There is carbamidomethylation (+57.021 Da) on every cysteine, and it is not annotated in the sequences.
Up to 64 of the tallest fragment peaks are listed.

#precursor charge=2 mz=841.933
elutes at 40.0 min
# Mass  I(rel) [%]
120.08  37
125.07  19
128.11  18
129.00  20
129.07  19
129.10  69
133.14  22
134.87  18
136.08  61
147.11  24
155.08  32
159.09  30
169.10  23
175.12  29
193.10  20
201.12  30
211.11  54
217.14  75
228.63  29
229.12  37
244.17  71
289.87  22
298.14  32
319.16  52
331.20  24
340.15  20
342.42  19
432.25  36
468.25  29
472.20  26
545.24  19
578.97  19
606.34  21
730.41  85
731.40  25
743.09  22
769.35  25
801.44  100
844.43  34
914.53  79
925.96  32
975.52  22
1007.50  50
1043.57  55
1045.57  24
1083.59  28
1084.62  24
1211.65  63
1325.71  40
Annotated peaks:
147.11: y1
319.16: y3
432.25: y4
730.41: y7
801.44: y8
914.53: y9
1043.57: y10
1211.65: y12
606.34: y12²⁺
1325.71: y14
229.12: b2
472.20: b5
769.35: b8
129.10: y1-H2O
211.11: b2-H2O
340.15: b3-H2O
201.12: a2
129.07: AG internal
155.08: GP internal
169.10: PA internal
298.14: PAE internal
Candidates, best first:
  (ac)-VSEGGPAEIAGLQIGDK, probability 0.80
Precursor neutral mass: 1681.851 Da

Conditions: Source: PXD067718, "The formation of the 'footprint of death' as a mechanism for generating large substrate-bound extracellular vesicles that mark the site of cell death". In terms of species, the sample is from Homo sapiens. Recorded for this sample: strain: A431; treatment: BH3-mimetic cocktail (ABT-737 plus S63845); dose: 2.5 µM ABT-737, 0.5 µM S63845. The proteins had been digested by trypsin. How were the spectra acquired? On Orbitrap Eclipse, using HCD.